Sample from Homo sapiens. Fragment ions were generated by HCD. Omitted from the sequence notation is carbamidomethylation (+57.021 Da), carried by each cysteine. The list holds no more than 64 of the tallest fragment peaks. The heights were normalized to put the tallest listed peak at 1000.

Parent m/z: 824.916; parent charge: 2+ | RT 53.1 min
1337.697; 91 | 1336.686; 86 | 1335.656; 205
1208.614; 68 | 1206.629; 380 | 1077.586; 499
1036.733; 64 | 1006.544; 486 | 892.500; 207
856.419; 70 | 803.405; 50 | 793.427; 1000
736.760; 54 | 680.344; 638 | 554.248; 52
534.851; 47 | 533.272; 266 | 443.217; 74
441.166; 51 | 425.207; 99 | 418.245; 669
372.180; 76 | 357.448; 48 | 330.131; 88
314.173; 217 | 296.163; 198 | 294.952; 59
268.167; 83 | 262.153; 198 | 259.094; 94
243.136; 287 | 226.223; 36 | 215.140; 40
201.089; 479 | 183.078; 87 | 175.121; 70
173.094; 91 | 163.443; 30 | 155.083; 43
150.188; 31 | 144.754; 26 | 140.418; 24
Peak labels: 175.121 = y1 +R; 262.153 = y2 +S; 418.245 = y4 +GV; 533.272 = y5 +D; 680.344 = y6 +F; 793.427 = y7 +L; 892.500 = y8 +V; 1006.544 = y9 +N; 1077.586 = y10 +A; 1206.629 = y11 +E; 1335.656 = y12 +E; 201.089 = b2 +EA; 314.173 = b3 +L; 443.217 = b4 +E; 856.419 = b8; 183.078 = b2-H2O; 296.163 = b3-H2O; 425.207 = b4-H2O; 554.248 = b5-H2O; 173.094 = a2; 215.140 = int LE-CO; 243.136 = int LE; 259.094 = int EE; 330.131 = int EEA; 372.180 = int LEE
Peptide matches: {"EALEEANVLFDGVSR": "99%"}
Modified residues: none; Chemical formula: C71H113N19O26; Calculated monoisotopic mass: 1647.8104 Da; Share of listed intensity explained: 88%; Organism: Homo sapiens; Precursor neutral mass: 1647.817 Da; Order not fixed by the main ion series: E1-A2, G12-V13